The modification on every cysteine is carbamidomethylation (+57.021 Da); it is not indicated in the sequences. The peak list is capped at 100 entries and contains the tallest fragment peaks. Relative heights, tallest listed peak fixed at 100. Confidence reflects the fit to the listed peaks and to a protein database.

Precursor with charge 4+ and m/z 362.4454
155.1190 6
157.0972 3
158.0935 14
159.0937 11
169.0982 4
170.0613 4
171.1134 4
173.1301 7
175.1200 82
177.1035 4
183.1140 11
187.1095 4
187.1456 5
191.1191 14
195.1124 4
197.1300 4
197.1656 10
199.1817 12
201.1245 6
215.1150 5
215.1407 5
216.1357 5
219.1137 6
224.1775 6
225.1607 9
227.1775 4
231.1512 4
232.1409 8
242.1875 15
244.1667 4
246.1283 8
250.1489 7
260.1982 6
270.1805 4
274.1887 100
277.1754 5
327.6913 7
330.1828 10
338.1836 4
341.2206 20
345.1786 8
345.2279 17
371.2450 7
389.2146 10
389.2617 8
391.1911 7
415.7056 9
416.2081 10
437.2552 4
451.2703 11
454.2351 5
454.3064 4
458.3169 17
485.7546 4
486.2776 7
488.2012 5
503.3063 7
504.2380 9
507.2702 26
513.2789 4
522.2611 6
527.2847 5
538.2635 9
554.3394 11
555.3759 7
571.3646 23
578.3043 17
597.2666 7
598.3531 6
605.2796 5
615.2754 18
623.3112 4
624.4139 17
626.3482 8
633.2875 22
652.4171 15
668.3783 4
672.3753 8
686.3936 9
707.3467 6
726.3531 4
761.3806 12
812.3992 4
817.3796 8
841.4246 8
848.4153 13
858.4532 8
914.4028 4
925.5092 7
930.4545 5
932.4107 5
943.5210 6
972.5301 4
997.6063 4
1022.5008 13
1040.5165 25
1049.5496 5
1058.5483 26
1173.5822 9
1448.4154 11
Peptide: KLFN(-17.03)LSKEDDVR (moderate, 70%)
Fragment assignments: y2 274.1887; y1 175.1200; b9 1058.5483; y9-H2O 1040.5165; y5 633.2875; y5-H2O 615.2754; b2 242.1875; y1-NH3 158.0935; y7 848.4153; y6 761.3806; int(LS-H2O) 183.1140; y3 389.2146; b10 1173.5822; y7-H2O 2+ 415.7056; y4 504.2380; b6 686.3936; b2-NH3 225.1607; b3 389.2617; int(SKE) 345.1786; b3-H2O 371.2450; int(LS-CO) 173.1301; b4 486.2776; b8-H2O 925.5092; b8 943.5210; int(LS) 201.1245; b2-H2O 224.1775; int(SK) 216.1357; int(KEDD) 488.2012; y3 2+ 195.1124; b6-H2O 668.3783

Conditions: Organism: Homo sapiens. Protease used: trypsin. Data acquired on Orbitrap Exploris 480. Peaks come from MaxQuant's processed lists, in which most multiply charged fragments are given as 1+.